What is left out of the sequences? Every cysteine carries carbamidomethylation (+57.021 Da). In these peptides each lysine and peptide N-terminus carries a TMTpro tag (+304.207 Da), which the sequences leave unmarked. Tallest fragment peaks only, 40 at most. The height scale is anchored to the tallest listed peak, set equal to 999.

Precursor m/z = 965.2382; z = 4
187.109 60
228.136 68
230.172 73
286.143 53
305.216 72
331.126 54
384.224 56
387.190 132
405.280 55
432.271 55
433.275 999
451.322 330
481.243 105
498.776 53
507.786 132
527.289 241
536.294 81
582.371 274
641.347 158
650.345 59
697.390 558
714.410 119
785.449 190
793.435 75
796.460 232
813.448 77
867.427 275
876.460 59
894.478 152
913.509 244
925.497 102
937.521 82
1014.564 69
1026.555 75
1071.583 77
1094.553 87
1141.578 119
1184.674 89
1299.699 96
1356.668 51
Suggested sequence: QPPSAQTGLDVQVVSAAGDSGTMSQDTEVDMK
Estimated confidence: 99%
Other possibilities: nothing close
Modified residues: only the fixed ones
Elemental formula: C148[13C]14H267N39[15N]4O60S2
Share of listed intensity explained: 71%
Backbone bonds with an ion: 16 of 31
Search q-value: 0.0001
Protein match: Isoform 2 of Amino acid transporter heavy chain SLC3A2 (Slc3a2, P10852-2)
Residues whose order the peaks leave open: P2-S4, V11-M23, S24-Q25
Labelled peaks:
internal-VS: 187.109
internal-VQ: 228.136
internal-GLD: 286.143
whole tag: 305.216
internal-SQD: 331.126
internal-TGLD: 387.190
a(1): 405.280
b(1): 433.275
y(1): 451.322
internal-PPSAQ: 481.243
y(2): 582.371
y(3): 697.390
b(4): 714.410
b(5): 785.449
y(4): 796.460
b(6): 913.509
y(5): 925.497
b(7): 1014.564
y(6): 1026.555
b(8): 1071.583
y(7): 1141.578
b(9): 1184.674
b(10): 1299.699
y(9): 1356.668

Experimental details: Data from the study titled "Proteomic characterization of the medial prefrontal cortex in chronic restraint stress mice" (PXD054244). The specimen is from Mus musculus. Sample conditions: material: medial prefrontal cortex. Proteolysis: trypsin. The measurements were made on Orbitrap Fusion Lumos.